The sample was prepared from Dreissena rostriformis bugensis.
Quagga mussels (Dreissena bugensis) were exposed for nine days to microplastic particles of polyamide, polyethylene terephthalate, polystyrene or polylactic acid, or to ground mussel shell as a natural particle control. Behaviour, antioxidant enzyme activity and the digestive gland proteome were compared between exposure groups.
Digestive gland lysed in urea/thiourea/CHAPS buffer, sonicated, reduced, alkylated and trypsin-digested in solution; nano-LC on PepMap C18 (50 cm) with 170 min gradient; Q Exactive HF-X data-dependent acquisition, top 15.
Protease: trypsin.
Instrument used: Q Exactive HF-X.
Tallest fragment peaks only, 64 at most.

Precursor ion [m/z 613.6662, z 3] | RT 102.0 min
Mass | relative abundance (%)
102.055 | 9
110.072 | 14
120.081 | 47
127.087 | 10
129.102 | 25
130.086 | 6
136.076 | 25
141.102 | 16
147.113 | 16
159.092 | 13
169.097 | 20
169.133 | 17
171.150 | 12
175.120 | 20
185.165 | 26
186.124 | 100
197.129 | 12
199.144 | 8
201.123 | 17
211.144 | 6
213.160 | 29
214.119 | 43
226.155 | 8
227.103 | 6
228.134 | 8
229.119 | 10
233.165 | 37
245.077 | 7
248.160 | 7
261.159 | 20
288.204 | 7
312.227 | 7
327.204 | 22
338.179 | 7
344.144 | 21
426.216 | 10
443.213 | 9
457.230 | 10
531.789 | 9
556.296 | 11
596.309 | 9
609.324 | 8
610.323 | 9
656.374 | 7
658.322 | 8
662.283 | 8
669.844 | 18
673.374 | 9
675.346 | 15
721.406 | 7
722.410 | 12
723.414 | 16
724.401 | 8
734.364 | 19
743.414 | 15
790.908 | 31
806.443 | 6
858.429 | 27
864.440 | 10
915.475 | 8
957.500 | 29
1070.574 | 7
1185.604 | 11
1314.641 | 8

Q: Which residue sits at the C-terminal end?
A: Lysine, symbol K.

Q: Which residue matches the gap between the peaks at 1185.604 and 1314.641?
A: Observed difference: 129.037. Matching residue: glutamate (E). Residue mass: 129.043.

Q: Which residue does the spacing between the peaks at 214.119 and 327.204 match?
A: The step is 113.085; leucine or isoleucine (L/I) has residue mass 113.084 and matches it.

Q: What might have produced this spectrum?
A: NVLVVEDIVDSGHTITK
Estimated confidence: almost certain

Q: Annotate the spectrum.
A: imm. E = 102.06, imm. H = 110.07, y1-18 = 129.10, y1-17 = 130.09, y1 = 147.11, a2 = 186.12, b2 = 214.12, y2 = 248.16, int. VLV = 312.23, b3 = 327.20, int. VED = 344.14, int. VVED = 443.21, int. VEDI = 457.23, y6 = 656.37, y7 = 743.41, y8 = 858.43, y9 = 957.50, y10 = 1070.57, y11 = 1185.60, y12 = 1314.64

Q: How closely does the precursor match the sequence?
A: The calculated m/z comes out at 613.6668, for an error of -1.0 ppm.